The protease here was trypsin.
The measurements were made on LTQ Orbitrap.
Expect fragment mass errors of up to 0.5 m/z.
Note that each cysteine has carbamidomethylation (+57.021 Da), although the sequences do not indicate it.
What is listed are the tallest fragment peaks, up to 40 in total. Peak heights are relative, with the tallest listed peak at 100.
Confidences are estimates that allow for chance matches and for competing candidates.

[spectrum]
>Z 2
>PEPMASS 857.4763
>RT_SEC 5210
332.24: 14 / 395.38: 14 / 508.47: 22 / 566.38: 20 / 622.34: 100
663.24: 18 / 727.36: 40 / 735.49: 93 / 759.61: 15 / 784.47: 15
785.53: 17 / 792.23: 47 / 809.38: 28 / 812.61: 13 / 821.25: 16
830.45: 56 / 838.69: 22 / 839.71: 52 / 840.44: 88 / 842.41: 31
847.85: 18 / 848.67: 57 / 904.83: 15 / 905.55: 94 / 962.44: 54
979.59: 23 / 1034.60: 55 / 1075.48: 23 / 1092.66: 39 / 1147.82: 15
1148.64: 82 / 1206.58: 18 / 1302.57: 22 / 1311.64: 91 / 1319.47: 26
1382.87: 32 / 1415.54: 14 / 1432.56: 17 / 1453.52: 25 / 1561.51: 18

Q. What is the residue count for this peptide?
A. Peptide length = 15 residues.

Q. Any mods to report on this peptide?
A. Yes - a heavy SILAC label on K15.

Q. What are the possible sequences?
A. LFAAYNEGIINLLEK[+6.0201] (99%)

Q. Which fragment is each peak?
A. 622.34 is y5, 905.55 is y8, 735.49 is y6, 1311.64 is y11, 1148.64 is y10, 1034.60 is y9, 962.44 is b9-NH3, 727.36 is y13 2+, 1092.66 is b10, 1382.87 is y12, 809.38 is b7, 1319.47 is b12, 1453.52 is y13, 1075.48 is b10-NH3, 979.59 is b9, 508.47 is y4, 1302.57 is b12-NH3, 566.38 is b5, 1206.58 is b11, 663.24 is b6-NH3, 1432.56 is b13, 395.38 is y3, 332.24 is b3

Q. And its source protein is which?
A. Phosphatidylinositol-binding clathrin assembly protein (Picalm, Q7M6Y3), residues 207 to 221.

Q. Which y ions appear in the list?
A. y3, y4, y5, y6, y8, y9, y10, y11, y12 and y13.

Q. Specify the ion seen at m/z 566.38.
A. The peak at m/z 566.38 belongs to b5, i.e. the first 5 residues (LFAAY), charge 1+.